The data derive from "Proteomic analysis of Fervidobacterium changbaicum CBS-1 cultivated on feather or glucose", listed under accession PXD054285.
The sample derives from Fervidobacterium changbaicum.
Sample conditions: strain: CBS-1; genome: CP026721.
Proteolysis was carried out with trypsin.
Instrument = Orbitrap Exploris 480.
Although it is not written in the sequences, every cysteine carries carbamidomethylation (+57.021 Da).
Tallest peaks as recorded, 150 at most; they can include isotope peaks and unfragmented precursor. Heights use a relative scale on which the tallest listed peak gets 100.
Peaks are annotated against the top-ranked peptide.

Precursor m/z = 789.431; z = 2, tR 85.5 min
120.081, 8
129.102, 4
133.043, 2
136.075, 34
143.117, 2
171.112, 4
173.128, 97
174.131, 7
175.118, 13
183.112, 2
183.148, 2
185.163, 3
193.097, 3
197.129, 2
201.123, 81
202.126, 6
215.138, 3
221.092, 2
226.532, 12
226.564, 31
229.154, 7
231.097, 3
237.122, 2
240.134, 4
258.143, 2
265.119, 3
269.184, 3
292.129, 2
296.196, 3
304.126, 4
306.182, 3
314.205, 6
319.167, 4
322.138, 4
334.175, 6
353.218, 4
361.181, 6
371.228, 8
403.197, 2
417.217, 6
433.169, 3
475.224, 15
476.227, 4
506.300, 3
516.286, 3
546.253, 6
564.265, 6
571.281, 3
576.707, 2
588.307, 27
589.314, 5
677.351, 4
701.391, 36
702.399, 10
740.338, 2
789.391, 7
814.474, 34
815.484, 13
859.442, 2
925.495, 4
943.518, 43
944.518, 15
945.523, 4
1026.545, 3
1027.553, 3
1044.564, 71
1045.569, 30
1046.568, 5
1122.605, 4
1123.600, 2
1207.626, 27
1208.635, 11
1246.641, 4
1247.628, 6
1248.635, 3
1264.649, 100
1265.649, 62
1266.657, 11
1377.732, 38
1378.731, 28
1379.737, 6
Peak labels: 175.118 y(1), 361.181 y(3), 475.224 y(4), 588.307 y(5), 701.391 y(6), 814.474 y(7), 943.518 y(8), 1044.564 y(9), 1207.626 y(10), 1264.649 y(11), 1377.732 y(12), 201.123 b(2), 314.205 b(3), 371.228 b(4), 571.281 y(5)-NH3, 1026.545 y(9)-H2O, 1246.641 y(11)-H2O, 1247.628 y(11)-NH3, 183.112 b(2)-H2O, 296.196 b(3)-H2O, 353.218 b(4)-H2O, 173.128 a(2), 143.117 int IG-CO, 171.112 int IG, 193.097 int GY-CO, 221.092 int GY, 231.097 int TE, 237.122 int YT-CO, 265.119 int YT, 304.126 int GYT-H2O, 322.138 int GYT, 334.175 int IGY, 136.075 imm. Y, 174.131 a(2) M+1, 202.126 b(2) M+1, 476.227 y(4) M+1, 589.314 y(5) M+1, 702.399 y(6) M+1, 815.484 y(7) M+1, 944.518 y(8) M+1, 945.523 y(8) M+2, 1027.553 y(9)-H2O M+1, 1045.569 y(9) M+1, 1046.568 y(9) M+2, 1208.635 y(10) M+1, 1248.635 y(11)-NH3 M+1, 1265.649 y(11) M+1, 1266.657 y(11) M+2, 1378.731 y(12) M+1, 1379.737 y(12) M+2
Candidate sequences:
  TVIGYTEILLNGER [99%]
PTMs: none
Calculated monoisotopic mass: 1576.8461 Da
Cleavages seen: 11 of 13
Protein: Bifunctional UDP-sugar hydrolase/5'-nucleotidase (CBS1_01430, A0ABX5QQ00)
Precursor neutral mass: 1576.847 Da
Specificity: one end was not made by the enzyme